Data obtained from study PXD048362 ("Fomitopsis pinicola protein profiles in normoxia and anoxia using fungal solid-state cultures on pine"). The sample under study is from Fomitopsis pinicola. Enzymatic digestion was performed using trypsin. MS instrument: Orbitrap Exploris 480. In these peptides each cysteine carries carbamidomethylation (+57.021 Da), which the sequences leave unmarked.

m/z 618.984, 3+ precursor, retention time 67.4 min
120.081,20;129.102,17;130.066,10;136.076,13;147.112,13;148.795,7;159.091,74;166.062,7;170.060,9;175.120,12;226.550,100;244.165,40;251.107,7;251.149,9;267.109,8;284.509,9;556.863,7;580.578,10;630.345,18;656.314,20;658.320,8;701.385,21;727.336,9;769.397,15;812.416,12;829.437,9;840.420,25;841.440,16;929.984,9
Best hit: LHEEFLAWQASGELPK 0.99
PTMs: none; Chemical formula: C86H127N21O25; Monoisotopic mass: 1853.9312 Da; Intensity explained: 57%; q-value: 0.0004; Source protein: cysteine--tRNA ligase (FOMPIDRAFT_1113207, S8FU15); Position in protein: 762-777; Stretches of unproven order: L1-H2, E3-F5, S11-L14
Peak labels: 147.112 (y1); 244.165 (y2); 630.345 (y6); 701.385 (y7); 829.437 (y8); 251.149 (b2); 656.314 (b5); 769.397 (b6); 840.420 (b7); 129.102 (y1-18); 812.416 (y8-17); 267.109 (internal HE); 120.081 (imm. F); 159.091 (imm. W)